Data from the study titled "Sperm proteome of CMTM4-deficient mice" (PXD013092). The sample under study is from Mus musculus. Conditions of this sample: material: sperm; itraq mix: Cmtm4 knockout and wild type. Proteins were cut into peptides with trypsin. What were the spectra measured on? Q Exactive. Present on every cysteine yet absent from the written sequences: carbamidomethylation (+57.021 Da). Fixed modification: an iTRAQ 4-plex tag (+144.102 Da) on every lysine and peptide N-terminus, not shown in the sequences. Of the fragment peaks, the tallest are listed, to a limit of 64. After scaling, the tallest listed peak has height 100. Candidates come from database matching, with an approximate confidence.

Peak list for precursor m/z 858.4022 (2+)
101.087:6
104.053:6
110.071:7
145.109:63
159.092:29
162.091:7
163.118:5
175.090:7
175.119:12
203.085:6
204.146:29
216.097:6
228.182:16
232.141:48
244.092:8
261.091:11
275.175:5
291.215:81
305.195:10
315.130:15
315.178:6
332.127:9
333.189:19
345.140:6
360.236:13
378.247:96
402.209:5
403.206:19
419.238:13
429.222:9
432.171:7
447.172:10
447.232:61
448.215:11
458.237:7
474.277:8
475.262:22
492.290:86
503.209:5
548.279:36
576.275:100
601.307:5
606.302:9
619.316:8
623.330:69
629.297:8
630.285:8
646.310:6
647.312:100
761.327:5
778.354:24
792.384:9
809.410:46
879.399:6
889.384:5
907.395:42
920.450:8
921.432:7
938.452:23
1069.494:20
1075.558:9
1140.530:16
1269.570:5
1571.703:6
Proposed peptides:
- STNEAMEWMNSK (near certain, 99%)
Molecular formula: C66[13C]6H114N18[15N]2O24S2 | Monoisotopic mass: 1714.7898 Da | Error: +0.0 ppm | Explained intensity: 90% | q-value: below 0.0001 | Protein match: Heat shock 70 kDa protein 4 (Hspa4, Q61316) | Position in protein: 738-749 | Protein's organism: Mus musculus
Peaks accounted for: 104.053 -> imm. M; 145.109 -> intact tag; 159.092 -> imm. W; 175.090 -> int(AM-CO); 203.085 -> int(AM); 204.146 -> a1; 216.097 -> int(TN); 232.141 -> b1; 244.092 -> int(NE); 261.091 -> int(ME); 291.215 -> y1; 305.195 -> a2; 315.130 -> int(NEA); 315.178 -> b2-H2O; 332.127 -> int(EAM); 333.189 -> b2; 345.140 -> int(TNE); 360.236 -> y2-H2O; 378.247 -> y2; 419.238 -> a3; 429.222 -> b3-H2O; 432.171 -> int(WMN); 447.172 -> int(MEW); 447.232 -> b3; 474.277 -> y3-H2O; 475.262 -> y3-NH3; 492.290 -> y3; 548.279 -> a4; 576.275 -> b4; 606.302 -> y4-NH3; 619.316 -> a5; 623.330 -> y4; 629.297 -> b5-H2O; 630.285 -> b5-NH3; 647.312 -> b5; 761.327 -> b6-NH3; 778.354 -> b6; 792.384 -> y5-NH3; 809.410 -> y5; 879.399 -> a7; 889.384 -> b7-H2O; 907.395 -> b7; 920.450 -> y6-H2O; 921.432 -> y6-NH3; 938.452 -> y6; 1069.494 -> y7; 1140.530 -> y8; 1269.570 -> y9